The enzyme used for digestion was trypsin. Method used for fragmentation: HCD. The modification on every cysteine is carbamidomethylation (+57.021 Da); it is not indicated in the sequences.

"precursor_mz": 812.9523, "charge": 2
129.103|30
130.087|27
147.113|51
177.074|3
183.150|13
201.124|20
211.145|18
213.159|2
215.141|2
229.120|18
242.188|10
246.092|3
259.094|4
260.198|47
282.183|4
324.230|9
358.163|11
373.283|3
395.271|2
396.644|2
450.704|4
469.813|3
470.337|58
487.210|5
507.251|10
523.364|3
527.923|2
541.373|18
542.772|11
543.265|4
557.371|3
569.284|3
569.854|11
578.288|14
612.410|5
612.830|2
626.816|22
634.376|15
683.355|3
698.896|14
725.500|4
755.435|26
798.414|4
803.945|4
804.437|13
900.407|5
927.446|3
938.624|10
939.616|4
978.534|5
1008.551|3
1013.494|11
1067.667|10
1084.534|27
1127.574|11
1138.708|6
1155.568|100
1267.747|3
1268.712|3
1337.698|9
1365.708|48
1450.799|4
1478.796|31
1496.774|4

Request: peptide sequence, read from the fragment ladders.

From precursor m/z 812.9523 and charge 2+, the neutral mass comes to 1623.890 Da.

y series, C-terminal residue first, counted from water plus a proton (19.018):
y1 147.113: +128.095 = K
y2 260.198: +113.085 = L/I
y3 373.283: +113.085 = L/I
y4 470.337: +97.054 = P
y5 541.373: +71.036 = A
y6 612.410: +71.037 = A
y7 725.500: +113.090 = L/I
y9 938.624: +213.124 = a gap that fits G + R, or N + V (order open)
y10 1067.667: +129.043 = E
y11 1138.708: +71.041 = A
y12 1267.747: +129.039 = E
Delta mass, final y ion to intact peptide (MH+): 357.15 = an unresolved gap

Reading from the N-terminal end, the b series starts at a proton (1.007):
b2 229.120: +228.113 = a gap that fits D + L/I, or E + V, or M + P (order open)
b3 358.163: +129.043 = E
b4 487.210: +129.047 = E
b? 900.407: +413.197 = an unresolved gap
b? 1013.494: +113.087 = L/I
b? 1084.534: +71.040 = A
b? 1155.568: +71.034 = A
b? 1365.708: +210.140 = a gap that fits L/I + P (order open)
b? 1478.796: +113.088 = L/I
End of the b ladder to MH+ - H2O: 128.09 = K

Sequence with mass gaps: [228.113 Da]EEAE[213.124 Da]LAAPLLK. L stands for leucine or isoleucine, which have the same mass.

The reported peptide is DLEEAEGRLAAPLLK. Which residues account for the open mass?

228.113 Da is DL, whose residues add up to 228.111.
213.124 Da is GR, whose residues add up to 213.123.
Its calculated mass is 1623.883 Da, and the precursor gives 1623.890.

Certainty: 0.98
Ions assigned: 147.113: y1; 260.198: y2; 373.283: y3; 470.337: y4; 541.373: y5; 612.410: y6; 725.500: y7; 938.624: y9; 469.813: y9++; 1067.667: y10; 1138.708: y11; 569.854: y11++; 1267.747: y12; 634.376: y12++; 698.896: y13++; 755.435: y14++; 229.120: b2; 358.163: b3; 487.210: b4; 900.407: b8; 450.704: b8++; 1013.494: b9; 507.251: b9++; 1084.534: b10; 542.772: b10++; 1155.568: b11; 578.288: b11++; 626.816: b12++; 1365.708: b13; 683.355: b13++; 1478.796: b14; 129.103: y1-H2O; 130.087: y1-NH3; 242.188: y2-H2O; 569.284: b11-H2O++; 201.124: a2; 1127.574: a11; 1450.799: a14; 803.945: precursor-H2O++; 804.437: precursor-NH3++; 183.150: int PL-CO; 211.145: int PL; 259.094: int EE; 282.183: int APL; 324.230: int PLL